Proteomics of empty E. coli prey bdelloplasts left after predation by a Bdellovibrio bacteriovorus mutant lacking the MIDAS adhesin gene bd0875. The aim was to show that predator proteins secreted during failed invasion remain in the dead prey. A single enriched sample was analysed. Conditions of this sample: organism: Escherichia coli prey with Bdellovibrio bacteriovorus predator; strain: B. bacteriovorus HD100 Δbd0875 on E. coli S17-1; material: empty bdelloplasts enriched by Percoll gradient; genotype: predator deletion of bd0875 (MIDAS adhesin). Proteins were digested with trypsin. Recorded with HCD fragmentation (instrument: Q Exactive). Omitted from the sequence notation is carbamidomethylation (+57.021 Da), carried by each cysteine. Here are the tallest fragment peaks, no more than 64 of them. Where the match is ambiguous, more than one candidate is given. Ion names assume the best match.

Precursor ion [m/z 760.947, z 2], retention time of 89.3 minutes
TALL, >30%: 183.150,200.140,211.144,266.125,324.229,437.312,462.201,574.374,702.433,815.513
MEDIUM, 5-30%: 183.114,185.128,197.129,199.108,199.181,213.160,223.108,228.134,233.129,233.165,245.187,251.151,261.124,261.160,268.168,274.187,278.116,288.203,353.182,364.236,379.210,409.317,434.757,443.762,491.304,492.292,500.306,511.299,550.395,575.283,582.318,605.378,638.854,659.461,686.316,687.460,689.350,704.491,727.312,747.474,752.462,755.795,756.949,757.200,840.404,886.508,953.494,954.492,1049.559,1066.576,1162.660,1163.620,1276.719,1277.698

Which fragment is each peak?
- 245.187: y2 +LL
- 211.144: b2 +IP
- 324.229: b3 +L
- 437.312: b4 +L
- 550.395: b5 +I
- 687.460: b6 +H
- 815.513: b7 +Q
- 500.306: b9++ +PS
- 1162.660: b10 +Y
- 1276.719: b11 +N
- 638.854: b11++
- 689.350: y6-NH3
- 953.494: y8-H2O
- 1066.576: y9-H2O
- 491.304: b9-H2O++
- 183.150: a2
- 409.317: a4
- 659.461: a6
- 364.236: int LIH
- 379.210: int IHQ
- 462.201: int PSYN
- 492.292: int LIHQ
- 574.374: int PLLIH
- 575.283: int PSYNL
- 702.433: int PLLIHQ
- 954.492: y8-H2O iso1

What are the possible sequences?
{"IPLLIHQPSYNLL": "98%"}

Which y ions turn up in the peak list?
y2.

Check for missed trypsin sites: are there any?
No.

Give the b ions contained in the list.
b2, b3, b4, b5, b6, b7, b9, b10 and b11.